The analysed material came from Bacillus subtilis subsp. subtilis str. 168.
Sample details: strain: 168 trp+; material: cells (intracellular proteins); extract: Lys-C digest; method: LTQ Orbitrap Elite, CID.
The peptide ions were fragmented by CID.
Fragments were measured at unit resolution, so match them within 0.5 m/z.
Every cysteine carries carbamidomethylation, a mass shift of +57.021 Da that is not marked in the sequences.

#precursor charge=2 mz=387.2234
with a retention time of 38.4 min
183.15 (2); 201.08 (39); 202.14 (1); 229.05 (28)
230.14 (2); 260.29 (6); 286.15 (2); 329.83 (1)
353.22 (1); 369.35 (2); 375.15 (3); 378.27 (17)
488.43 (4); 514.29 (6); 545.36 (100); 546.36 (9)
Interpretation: DLGLDLK
Confidence: 99%
Mods: none | Mass error: -1.1 ppm | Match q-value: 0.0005 | Protein: Chaperonin GroEL (groEL, P28598) | Residues: 302-308 | Precursor neutral mass: 772.432 Da | Peptide ends: one end was not made by the enzyme
Assignments: 201.08 [a2], 229.05 [b2], 260.29 [y2], 286.15 [b3], 375.15 [y3], 378.27 [prec-18^2], 488.43 [y4], 514.29 [b5], 545.36 [y5], 546.36 [y5 iso1]